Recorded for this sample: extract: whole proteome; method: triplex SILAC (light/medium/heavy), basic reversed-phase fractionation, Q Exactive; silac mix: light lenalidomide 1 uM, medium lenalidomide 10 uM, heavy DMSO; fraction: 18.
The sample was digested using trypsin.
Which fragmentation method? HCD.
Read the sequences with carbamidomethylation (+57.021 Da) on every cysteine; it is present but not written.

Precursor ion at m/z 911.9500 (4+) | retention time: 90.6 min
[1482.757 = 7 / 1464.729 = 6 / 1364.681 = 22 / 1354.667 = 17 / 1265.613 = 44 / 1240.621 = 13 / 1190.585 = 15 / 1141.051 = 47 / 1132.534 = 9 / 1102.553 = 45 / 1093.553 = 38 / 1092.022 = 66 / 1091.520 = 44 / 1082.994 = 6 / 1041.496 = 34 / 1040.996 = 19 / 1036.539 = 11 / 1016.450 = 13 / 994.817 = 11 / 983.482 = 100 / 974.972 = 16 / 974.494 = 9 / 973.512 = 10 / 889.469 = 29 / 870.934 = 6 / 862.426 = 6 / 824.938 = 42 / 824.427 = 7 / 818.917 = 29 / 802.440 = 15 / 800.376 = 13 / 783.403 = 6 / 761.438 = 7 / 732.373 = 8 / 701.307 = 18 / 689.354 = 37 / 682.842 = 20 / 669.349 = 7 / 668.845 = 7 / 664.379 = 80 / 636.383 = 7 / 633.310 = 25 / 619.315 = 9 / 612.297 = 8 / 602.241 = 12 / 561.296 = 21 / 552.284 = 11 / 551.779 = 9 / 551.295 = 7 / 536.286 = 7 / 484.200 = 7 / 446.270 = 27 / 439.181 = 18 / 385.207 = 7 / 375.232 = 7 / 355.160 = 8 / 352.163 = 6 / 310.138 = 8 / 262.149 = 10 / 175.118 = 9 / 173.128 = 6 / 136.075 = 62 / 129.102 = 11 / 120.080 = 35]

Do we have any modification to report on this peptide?
Modifications to report: none.

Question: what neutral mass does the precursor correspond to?
Mass (neutral) 3643.771 Da, computed as (m/z − 1.00728) × 4.

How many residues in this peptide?
32 residues.

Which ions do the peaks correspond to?
* 175.118 = y1
* 262.149 = y2
* 375.232 = y3
* 446.270 = y4
* 561.296 = y5
* 689.354 = y6
* 802.440 = y7
* 889.469 = y8
* 1036.539 = y9
* 1093.553 = y10
* 1240.621 = y11
* 1354.667 = y12
* 1482.757 = y13
* 983.482 = y17^2
* 1040.996 = y18^2
* 1091.520 = y19^2
* 1141.051 = y20^2
* 1190.585 = y21^2
* 551.295 = b5
* 664.379 = b6
* 973.512 = b9
* 1102.553 = b10
* 551.779 = b10^2
* 1265.613 = b11
* 633.310 = b11^2
* 1364.681 = b12
* 682.842 = b12^2
* 732.373 = b13^2
* 612.297 = y11-NH3^2
* 974.972 = y17-NH3^2
* 1132.534 = y20-NH3^2
* 120.080 = b3-H2O^2
* 636.383 = a6
* 310.138 = int(PPD)
* 352.163 = int(GFF)
* 355.160 = int(PEQ)
* 439.181 = int(PPDE)
* 484.200 = int(PEQE)
* 602.241 = int(PPDEY)
* 701.307 = int(PPDEYV)
* 136.075 = Imm-Y
* 552.284 = b10^2 13C
* 1041.496 = y18^2 13C
* 1092.022 = y19^2 13C

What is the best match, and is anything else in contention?
  KAGFFLPPDEYVVTDPEQEKNFGFSLQDALSR (confidence 99%)

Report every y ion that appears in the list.
y1, y2, y3, y4, y5, y6, y7, y8, y9, y10, y11, y12, y13, y17, y18, y19, y20 and y21.